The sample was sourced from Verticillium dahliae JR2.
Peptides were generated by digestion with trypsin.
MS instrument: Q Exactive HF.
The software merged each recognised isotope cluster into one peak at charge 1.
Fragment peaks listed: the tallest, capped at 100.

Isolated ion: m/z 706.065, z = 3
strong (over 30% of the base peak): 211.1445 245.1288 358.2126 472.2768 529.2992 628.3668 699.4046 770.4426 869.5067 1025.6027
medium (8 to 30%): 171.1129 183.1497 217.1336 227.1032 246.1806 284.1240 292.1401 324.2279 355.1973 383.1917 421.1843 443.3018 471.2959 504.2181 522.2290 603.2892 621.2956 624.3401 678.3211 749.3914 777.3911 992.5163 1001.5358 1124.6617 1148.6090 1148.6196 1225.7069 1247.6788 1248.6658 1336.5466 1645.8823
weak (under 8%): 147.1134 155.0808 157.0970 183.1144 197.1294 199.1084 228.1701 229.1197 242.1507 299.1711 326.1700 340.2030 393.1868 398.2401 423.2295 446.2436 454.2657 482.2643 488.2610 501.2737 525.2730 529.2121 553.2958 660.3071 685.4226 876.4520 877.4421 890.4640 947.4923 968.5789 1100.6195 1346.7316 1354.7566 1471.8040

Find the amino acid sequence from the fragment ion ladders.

The 3+ precursor ion, m/z 706.065, has neutral mass 2115.173 Da.

y ladder as read from the C-terminus, with water plus a proton (19.018) as the base:
y1 147.1134: +128.0956 = K
y2 246.1806: +99.0672 = V
y4 472.2768: +226.0962 = a gap that may be E + P (this step gives no order)
y5 529.2992: +57.0224 = G
y6 628.3668: +99.0676 = V
y7 699.4046: +71.0378 = A
y8 770.4426: +71.0380 = A
y9 869.5067: +99.0641 = V
y10 968.5789: +99.0722 = V
y11 1025.6027: +57.0238 = G
y12 1124.6617: +99.0590 = V
y13 1225.7069: +101.0452 = T
y14 1354.7566: +129.0497 = E
y(n) 1645.8823: +291.1257 = a gap that may be Q + Y (this step gives no order)
Delta (MH+ - last y): 470.30 = a stretch that the mass alone does not identify

b-ion ladder, read starting at the N-terminus, from a single proton (1.007):
b2 245.1288: +244.1215 = a gap that may be F + P, or L/I + M (this step gives no order)
b3 358.2126: +113.0838 = L/I
b4 471.2959: +113.0833 = L/I
b(n) 992.5163: +521.2204 = a stretch that the mass alone does not identify
b(n) 1148.6090: +156.0927 = a gap that may be R, or G + V (this step gives no order)
b(n) 1247.6788: +99.0698 = V
b(n) 1346.7316: +99.0528 = V

Putting the steps together: [gap 244.1215]LL[gap 291.1257]ETVGVVAAVG[gap 226.0962]VK. This is not a full sequence. L stands for leucine or isoleucine, which have the same mass.

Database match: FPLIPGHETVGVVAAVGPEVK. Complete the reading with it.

244.1215 Da is FP, whose residues add up to 244.121.
291.1257 Da is PGH, whose residues add up to 291.133.
226.0962 Da is PE, whose residues add up to 226.095.
Peptide mass: 2115.173 Da (calculated).

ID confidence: confident, 99%
Explained peaks: 147.11 y(1), 246.18 y(2), 472.28 y(4), 529.30 y(5), 628.37 y(6), 699.40 y(7), 770.44 y(8), 869.51 y(9), 968.58 y(10), 1025.60 y(11), 1124.66 y(12), 1225.71 y(13), 1354.76 y(14), 1645.88 y(17), 245.13 b(2), 358.21 b(3), 471.30 b(4), 446.24 b(8)++, 992.52 b(9), 1148.61 b(11), 1247.68 b(12), 624.34 b(12)++, 1346.73 b(13), 228.17 y(2)-H2O, 454.27 y(4)-H2O, 340.20 b(3)-H2O, 217.13 a(2), 443.30 a(4), 155.08 int(PG), 157.10 int(VG), 171.11 int(VA), 183.15 int(PL-CO), 199.11 int(PE-CO), 211.14 int(PL), 227.10 int(PE), 229.12 int(EV), 242.15 int(VAA), 284.12 int(GPE), 292.14 int(PGH), 299.17 int(AAVG), 324.23 int(PLI), 326.17 int(PEV), 383.19 int(VGPE), 421.18 int(PGHE), 522.23 int(PGHET), 621.30 int(PGHETV)